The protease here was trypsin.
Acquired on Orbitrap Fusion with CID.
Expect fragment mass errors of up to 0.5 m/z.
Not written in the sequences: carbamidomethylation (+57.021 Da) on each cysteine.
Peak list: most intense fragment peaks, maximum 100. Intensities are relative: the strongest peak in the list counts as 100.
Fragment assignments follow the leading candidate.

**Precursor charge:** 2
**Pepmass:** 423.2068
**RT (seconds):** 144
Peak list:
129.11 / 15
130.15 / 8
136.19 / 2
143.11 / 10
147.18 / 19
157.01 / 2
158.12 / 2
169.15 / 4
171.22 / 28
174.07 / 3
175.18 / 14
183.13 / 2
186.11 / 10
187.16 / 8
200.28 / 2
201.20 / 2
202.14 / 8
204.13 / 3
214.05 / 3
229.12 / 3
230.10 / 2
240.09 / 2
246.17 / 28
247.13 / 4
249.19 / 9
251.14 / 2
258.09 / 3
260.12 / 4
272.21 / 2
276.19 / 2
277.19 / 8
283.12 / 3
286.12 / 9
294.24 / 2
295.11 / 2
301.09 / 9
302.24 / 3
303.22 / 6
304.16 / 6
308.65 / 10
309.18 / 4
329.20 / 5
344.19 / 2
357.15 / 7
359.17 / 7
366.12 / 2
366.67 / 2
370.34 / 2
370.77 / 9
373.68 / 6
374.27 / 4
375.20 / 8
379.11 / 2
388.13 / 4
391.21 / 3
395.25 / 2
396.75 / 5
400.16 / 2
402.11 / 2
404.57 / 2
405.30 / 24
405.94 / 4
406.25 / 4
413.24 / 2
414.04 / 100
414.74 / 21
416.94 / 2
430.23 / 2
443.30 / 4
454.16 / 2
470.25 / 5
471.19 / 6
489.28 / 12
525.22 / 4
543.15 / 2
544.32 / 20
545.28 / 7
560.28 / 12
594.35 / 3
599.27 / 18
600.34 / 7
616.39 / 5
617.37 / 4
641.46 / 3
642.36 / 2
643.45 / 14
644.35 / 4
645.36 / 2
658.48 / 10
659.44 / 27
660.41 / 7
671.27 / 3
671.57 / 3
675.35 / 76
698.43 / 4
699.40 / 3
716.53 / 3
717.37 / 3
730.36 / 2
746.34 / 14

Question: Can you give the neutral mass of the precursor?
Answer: The expression (m/z − 1.00728) × 2 evaluates to 844.399 Da.

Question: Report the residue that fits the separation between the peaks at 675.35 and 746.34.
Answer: Here the gap is 70.99, a match for alanine (A) with its residue mass of 71.04.

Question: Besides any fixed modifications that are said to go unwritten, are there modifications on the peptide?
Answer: Negative.

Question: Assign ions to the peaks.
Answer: 175.18 (y1 +R), 304.16 (y2 +E), 375.20 (y3 +A), 489.28 (y4 +N), 560.28 (y5 +A), 675.35 (y6 +D), 746.34 (y7 +A), 171.22 (b2 +VA), 286.12 (b3 +D), 671.27 (b7), 158.12 (y1-NH3), 143.11 (a2), 414.04 (parent-H2O++)

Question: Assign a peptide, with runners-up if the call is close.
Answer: VADANAER
Confidence: near certain

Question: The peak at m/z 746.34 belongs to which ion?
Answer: Assignment for m/z 746.34: y7, i.e. the last 7 residues (ADANAER), charge 1+.